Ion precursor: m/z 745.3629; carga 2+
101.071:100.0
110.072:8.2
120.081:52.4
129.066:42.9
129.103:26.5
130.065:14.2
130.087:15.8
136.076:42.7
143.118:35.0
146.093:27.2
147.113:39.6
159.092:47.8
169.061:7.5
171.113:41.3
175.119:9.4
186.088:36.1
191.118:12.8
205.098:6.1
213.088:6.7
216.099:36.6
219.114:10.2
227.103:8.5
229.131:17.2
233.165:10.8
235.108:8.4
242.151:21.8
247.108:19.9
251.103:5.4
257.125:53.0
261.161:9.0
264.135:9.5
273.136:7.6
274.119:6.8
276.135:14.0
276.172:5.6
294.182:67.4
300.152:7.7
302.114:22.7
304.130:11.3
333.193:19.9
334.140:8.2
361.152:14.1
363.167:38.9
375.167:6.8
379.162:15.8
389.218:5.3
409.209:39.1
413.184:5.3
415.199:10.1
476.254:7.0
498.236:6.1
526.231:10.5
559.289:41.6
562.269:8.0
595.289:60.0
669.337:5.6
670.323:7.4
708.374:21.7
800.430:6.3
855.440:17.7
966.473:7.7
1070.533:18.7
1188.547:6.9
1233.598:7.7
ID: AGQYSQFIWDFK
Probability: 0.99
Other contenders: none
PTMs: none; Elemental formula: C72H96N16O19; Error: +5.0 ppm; Backbone bonds with an ion: 9 of 11; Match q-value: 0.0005; Neutral mass: 1488.711 Da; Order taken from the database: A1-G2, S5-Q6
Peak annotations:
- 101.071: a2
- 120.081: Imm-F
- 129.066: b2
- 129.103: y1-H2O
- 130.087: y1-NH3
- 136.076: Imm-Y
- 147.113: y1
- 159.092: Imm-W
- 186.088: int GQ
- 216.099: int SQ
- 229.131: a3
- 233.165: int FI-CO
- 251.103: int YS
- 257.125: b3
- 261.161: int FI
- 274.119: int WD-CO
- 276.135: int QF
- 276.172: y2-H2O
- 294.182: y2
- 302.114: int WD
- 361.152: int QYS-H2O
- 363.167: int SQF
- 379.162: int QYS
- 389.218: int QFI
- 409.209: y3
- 415.199: int IWD
- 476.254: int SQFI
- 526.231: int YSQF
- 562.269: int FIWD
- 595.289: y4
- 708.374: y5
- 855.440: y6
- 966.473: y7-NH3
- 1070.533: y8
- 1233.598: y9

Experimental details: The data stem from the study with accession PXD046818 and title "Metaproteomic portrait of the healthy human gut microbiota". Conditions of this sample: organism: human gut metagenome; material: feces; clinical group: healthy. The sample was digested using trypsin. Mass spectrometer: orbitrap. Fragmentation method: HCD.